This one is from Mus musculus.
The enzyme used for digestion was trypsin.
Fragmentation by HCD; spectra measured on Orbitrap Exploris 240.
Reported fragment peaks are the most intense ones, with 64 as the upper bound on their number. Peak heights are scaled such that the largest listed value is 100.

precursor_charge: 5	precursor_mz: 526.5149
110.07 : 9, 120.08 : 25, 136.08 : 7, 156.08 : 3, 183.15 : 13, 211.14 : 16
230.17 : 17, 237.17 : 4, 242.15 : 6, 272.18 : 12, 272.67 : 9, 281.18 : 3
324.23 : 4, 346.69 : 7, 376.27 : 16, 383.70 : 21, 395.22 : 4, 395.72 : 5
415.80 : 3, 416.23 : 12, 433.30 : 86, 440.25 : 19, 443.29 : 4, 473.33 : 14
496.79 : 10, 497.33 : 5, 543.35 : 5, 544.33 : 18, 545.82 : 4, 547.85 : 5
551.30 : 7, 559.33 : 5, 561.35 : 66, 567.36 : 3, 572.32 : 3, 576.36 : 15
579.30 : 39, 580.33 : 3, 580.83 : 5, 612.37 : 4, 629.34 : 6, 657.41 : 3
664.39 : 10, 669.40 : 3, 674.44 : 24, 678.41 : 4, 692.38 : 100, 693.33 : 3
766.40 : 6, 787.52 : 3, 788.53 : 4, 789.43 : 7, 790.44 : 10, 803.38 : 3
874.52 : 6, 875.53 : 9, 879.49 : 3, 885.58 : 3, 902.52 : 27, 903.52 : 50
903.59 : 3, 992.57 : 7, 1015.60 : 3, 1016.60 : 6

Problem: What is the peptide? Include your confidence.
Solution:
1. [+229.1629]-LNDGHLIPALGFGTYK[+229.1629]PK[+229.1629] - 0.99

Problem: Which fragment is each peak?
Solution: imm H (110.07); imm F (120.08); imm Y (136.08); whole tag (230.17); y2^2+ (237.17); internal ALG (242.15); internal LIP (324.23); y1 (376.27); b5^2+ (383.70); y3^2+ (415.80); b6^2+ (440.25); y2 (473.33); b7^2+ (496.79); y4^2+ (497.33); a3 (544.33); y5^2+ (547.85); y6-H2O^2+ (567.36); b3 (572.32); y6^2+ (576.36); b9^2+ (580.83); b4 (629.34); y8-H2O^2+ (669.40); y8^2+ (678.41); b5 (766.40); b6 (879.49); b7 (992.57)
Apparently also in the isolation window: [+229.1629]-GEYLPLLQGK[+229.1629] (3+), giving b2 (416.23); y2 (433.30); y3 (561.35); b3 (579.30); y4 (674.44); b4 (692.38); y5 (787.52); b5 (789.43); b6 (902.52); b7 (1015.60)